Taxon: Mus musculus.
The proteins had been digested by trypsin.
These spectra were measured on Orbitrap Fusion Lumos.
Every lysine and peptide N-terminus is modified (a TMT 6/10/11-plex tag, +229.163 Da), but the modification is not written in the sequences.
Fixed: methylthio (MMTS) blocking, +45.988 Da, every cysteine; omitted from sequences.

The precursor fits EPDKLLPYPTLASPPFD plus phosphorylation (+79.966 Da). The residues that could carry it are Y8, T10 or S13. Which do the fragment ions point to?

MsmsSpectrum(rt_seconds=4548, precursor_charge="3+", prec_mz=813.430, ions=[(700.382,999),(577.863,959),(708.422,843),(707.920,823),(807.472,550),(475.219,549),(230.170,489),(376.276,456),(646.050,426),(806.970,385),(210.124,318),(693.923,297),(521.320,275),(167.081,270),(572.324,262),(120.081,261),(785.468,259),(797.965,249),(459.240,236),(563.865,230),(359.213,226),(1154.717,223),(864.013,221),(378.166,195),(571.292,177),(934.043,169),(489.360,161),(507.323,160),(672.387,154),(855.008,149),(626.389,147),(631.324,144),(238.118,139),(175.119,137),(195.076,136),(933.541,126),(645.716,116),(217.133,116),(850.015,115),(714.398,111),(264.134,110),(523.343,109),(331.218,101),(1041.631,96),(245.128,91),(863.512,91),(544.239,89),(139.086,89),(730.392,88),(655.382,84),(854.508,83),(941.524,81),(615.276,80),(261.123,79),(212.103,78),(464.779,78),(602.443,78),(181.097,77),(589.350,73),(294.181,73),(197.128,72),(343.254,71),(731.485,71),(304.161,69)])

The modification is placed on S13, which gives EPDKLLPYPTLAS(+79.97)PPFD. Checked against b10^2 at 806.970 and b11^2 at 863.512: S13 fits, no fit for T10. For b8^2 at 707.920, b10^2 at 806.970 and b11^2 at 863.512, S13 gives a match and placement on Y8 gives none.

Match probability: 0.95
Peak assignments: 577.86 [b6^2]; 708.42 [b8^2 iso1]; 707.92 [b8^2]; 807.47 [b10^2 iso1]; 475.22 [y4]; 230.17 [cleaved tag]; 806.97 [b10^2]; 521.32 [b5^2]; 120.08 [immonium F]; 797.97 [b10-18^2]; 359.21 [b1]; 1154.72 [b6]; 378.17 [y3]; 571.29 [b3]; 934.04 [b13-98^2 iso1]; 855.01 [b11-18^2 iso1]; 626.39 [b7^2]; 933.54 [b13-98^2]; 331.22 [a1]; 1041.63 [b5]; 863.51 [b11^2]; 544.24 [y5-98]; 854.51 [b11-18^2]; 615.28 [y6-98]; 464.78 [b4^2]